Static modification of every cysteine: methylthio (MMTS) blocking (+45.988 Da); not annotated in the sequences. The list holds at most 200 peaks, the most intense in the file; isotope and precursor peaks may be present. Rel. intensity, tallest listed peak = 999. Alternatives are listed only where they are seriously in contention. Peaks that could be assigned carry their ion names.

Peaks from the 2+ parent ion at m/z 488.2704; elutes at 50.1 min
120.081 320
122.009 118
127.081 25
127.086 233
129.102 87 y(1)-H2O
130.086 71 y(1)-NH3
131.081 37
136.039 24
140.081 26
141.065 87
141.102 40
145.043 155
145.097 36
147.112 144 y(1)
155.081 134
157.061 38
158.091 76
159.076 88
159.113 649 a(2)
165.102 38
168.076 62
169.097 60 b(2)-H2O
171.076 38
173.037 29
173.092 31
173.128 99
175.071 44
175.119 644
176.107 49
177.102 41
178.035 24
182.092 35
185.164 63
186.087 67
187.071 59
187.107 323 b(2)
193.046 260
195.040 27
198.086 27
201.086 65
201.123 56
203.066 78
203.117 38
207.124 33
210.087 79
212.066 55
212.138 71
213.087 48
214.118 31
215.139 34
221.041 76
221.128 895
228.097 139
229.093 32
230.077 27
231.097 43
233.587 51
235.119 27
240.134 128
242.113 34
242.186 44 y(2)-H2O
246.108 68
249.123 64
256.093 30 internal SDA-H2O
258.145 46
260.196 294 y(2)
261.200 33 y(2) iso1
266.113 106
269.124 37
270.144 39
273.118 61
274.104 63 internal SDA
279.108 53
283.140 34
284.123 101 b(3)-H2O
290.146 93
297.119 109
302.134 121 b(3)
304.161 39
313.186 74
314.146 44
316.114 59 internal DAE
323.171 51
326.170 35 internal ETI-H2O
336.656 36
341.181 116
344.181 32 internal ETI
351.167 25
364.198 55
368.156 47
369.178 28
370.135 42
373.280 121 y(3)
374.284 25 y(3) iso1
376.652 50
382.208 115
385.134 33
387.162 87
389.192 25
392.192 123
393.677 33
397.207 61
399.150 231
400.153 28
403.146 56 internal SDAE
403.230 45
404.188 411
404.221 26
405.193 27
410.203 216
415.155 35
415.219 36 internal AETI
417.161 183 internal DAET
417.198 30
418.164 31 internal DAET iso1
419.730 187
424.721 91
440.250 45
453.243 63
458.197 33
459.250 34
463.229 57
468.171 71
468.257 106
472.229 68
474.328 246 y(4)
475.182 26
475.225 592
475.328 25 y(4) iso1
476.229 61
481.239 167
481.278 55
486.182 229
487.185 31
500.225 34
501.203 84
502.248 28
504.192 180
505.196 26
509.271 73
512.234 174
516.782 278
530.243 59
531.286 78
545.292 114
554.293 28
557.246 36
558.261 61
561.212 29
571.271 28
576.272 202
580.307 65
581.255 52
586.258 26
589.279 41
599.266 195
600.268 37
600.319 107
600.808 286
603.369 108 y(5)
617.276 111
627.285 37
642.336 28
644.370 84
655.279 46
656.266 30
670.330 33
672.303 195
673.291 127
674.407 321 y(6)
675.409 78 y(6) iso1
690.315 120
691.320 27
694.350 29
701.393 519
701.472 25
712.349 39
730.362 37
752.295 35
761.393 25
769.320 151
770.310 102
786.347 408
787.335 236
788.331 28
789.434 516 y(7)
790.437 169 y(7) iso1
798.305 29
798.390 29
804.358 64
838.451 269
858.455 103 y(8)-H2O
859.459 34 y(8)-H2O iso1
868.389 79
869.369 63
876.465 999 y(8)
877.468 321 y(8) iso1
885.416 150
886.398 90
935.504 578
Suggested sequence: VSDAETILK - 0.99
Modified residues: none | Elemental formula: C42H74N10O16 | Monoisotopic mass: 974.5284 Da | Precursor error: -2.2 ppm | Share of listed intensity explained: 26% | Bond coverage: 8 of 8 | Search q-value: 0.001 | From protein: Glutaredoxin-dependent peroxiredoxin (AXG93_3217s1600, A0A176VXN0)
Looks chimeric with: TFQGPPHGIQVER/3 at m/z 489.25, with 175.119: y(1), 249.123: b(2), 304.161: y(2), 403.230: y(3), 531.286: y(4), 644.370: y(5), 701.393: y(6), 838.451: y(7), 935.504: y(8)

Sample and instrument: Sample from Marchantia polymorpha. The digesting enzyme was trypsin. The instrument was Orbitrap Exploris 480, and the fragmentation method was HCD.